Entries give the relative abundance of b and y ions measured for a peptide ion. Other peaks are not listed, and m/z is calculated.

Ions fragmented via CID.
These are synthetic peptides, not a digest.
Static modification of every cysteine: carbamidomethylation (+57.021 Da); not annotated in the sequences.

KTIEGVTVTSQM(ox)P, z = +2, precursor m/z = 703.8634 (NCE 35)
(230.150, 1) b2
(263.106, 7) y2
(343.234, 3) b3
(365.211, 1) b7++
(391.165, 4) y3
(465.269, 2) b9++
(472.277, 8) b4
(478.197, 8) y4
(508.785, 1) b10++
(529.298, 3) b5
(572.814, 8) b11++
(579.244, 37) y5
(628.366, 72) b6
(646.332, 100) b12++
(678.313, 11) y6
(729.414, 12) b7
(779.360, 35) y7
(828.483, 60) b8
(878.429, 2) y8
(929.530, 22) b9
(935.450, 9) y9
(1016.562, 5) b10
(1064.493, 6) y10
(1144.621, 20) b11
(1177.577, 1) y11
(1278.625, 1) y12
(1291.656, 11) b12

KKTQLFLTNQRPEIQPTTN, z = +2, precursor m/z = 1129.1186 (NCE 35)
(335.156, 1) y3
(358.245, 1) b3
(432.209, 17) y4
(486.303, 3) b4
(528.278, 1) y9++
(560.267, 4) y5
(592.307, 1) y10++
(599.388, 14) b5
(649.328, 1) y11++
(673.352, 2) y6
(679.899, 1) b11++
(728.425, 4) b12++
(746.456, 20) b6
(756.394, 1) y13++
(792.946, 6) b13++
(802.394, 1) y7
(849.489, 11) b14++
(859.540, 26) b7
(886.471, 4) y15++
(899.447, 22) y8
(913.518, 100) b15++
(950.500, 2) y16++
(960.588, 17) b8
(962.044, 12) b16++
(1001.024, 2) y17++
(1012.568, 25) b17++
(1055.548, 28) y9
(1063.092, 77) b18++
(1065.071, 31) y18++
(1074.631, 18) b9

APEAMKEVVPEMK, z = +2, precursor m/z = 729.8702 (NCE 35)
(278.153, 26) y2
(298.140, 8) b3
(369.177, 5) b4
(379.181, 1) b7++
(407.196, 5) y3
(416.218, 1) y7++
(478.250, 1) b9++
(480.265, 2) y8++
(500.217, 10) b5
(504.249, 90) y4
(545.785, 3) y9++
(581.304, 14) y10++
(591.297, 3) b11++
(603.317, 19) y5
(628.312, 11) b6
(645.825, 15) y11++
(656.817, 5) b12++
(694.352, 32) y12++
(702.385, 18) y6
(757.355, 7) b7
(831.428, 30) y7
(856.423, 16) b8
(955.492, 100) b9
(959.523, 21) y8
(1052.544, 3) b10
(1090.563, 15) y9
(1161.601, 14) y10
(1181.587, 35) b11
(1290.643, 6) y11
(1312.628, 9) b12
(1387.696, 1) y12

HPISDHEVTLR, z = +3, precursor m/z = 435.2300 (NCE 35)
(175.119, 4) y1
(195.129, 1) y3++
(218.121, 1) b4++
(235.119, 9) b2
(244.663, 1) y4++
(275.635, 1) b5++
(288.203, 3) y2
(309.184, 1) y5++
(344.164, 22) b6++
(348.203, 1) b3
(377.714, 16) y6++
(408.685, 36) b7++
(435.227, 1) y7++
(435.235, 1) b4
(458.220, 6) b8++
(478.743, 9) y8++
(488.319, 38) y4
(508.743, 2) b9++
(535.285, 20) y9++
(550.262, 11) b5
(583.812, 100) y10++
(617.362, 27) y5
(687.321, 3) b6
(754.421, 3) y6
(816.363, 1) b7
(869.448, 1) y7
(915.432, 1) b8
(956.480, 6) y8
(1069.564, 1) y9

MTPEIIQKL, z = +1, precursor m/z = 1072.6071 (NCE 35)
(388.255, 5) y3
(459.191, 15) b4
(501.340, 19) y4
(572.275, 22) b5
(614.424, 18) y5
(685.359, 52) b6
(743.466, 4) y6
(813.417, 57) b7
(840.519, 100) y7
(941.512, 78) b8
(941.567, 78) y8